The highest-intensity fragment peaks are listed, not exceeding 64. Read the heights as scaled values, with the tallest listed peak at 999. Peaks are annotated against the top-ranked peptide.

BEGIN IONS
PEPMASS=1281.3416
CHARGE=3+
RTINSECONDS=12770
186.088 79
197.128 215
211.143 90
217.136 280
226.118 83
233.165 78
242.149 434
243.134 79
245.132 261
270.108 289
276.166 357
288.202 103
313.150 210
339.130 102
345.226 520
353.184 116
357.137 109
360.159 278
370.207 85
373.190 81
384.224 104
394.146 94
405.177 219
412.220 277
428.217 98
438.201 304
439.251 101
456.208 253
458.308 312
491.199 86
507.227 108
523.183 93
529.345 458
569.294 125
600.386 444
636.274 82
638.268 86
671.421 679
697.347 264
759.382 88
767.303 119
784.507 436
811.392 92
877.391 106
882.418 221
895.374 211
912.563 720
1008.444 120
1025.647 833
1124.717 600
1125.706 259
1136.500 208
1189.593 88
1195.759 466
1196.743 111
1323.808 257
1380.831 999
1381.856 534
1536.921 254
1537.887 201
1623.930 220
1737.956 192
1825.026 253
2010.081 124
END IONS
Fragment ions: 186.088 [internal-NA] | 217.136 [a2] | 226.118 [internal-QP] | 242.149 [internal-QL] | 245.132 [b2] | 270.108 [internal-PGD] | 288.202 [y2] | 345.226 [y3] | 360.159 [internal-LMD] | 370.207 [internal-QLQ] | 384.224 [internal-QIAA] | 394.146 [internal-MDF] | 405.177 [internal-FEQ] | 456.208 [internal-PGDSV] | 458.308 [y4] | 491.199 [b4] | 507.227 [internal-LMDF] | 523.183 [internal-MDFE] | 529.345 [y5] | 569.294 [internal-PGDSVI] | 600.386 [y6] | 638.268 [b5] | 671.421 [y7] | 767.303 [b6] | 784.507 [y8] | 895.374 [b7] | 912.563 [y9] | 1008.444 [b8] | 1025.647 [y10] | 1124.717 [y11] | 1136.500 [b9] | 1195.759 [y12] | 1323.808 [y13] | 1380.831 [y14] | 1536.921 [y16] | 1825.026 [y19] | 2010.081 [y21]
Assignment: MLMDFEQLQPGDSVIQNASNSGVGQAVIQIAAALGLR
How sure: almost certain
PTMs: none | Formula: C165H273N47O54S2 | Theoretical neutral mass: 3840.9502 Da | Precursor mass error: +13.7 ppm | Intensity explained: 70% | Cleavages seen: 23 of 36 | Protein match: Enoyl-[acyl-carrier-protein] reductase, mitochondrial (MECR, A0ABI8A2T1)

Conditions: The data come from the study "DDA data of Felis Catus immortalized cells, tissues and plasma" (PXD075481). The sample is from Felis catus. Sample details: material: brain tissue; health: healthy. The digestion used trypsin. Setup: Q Exactive HF, HCD.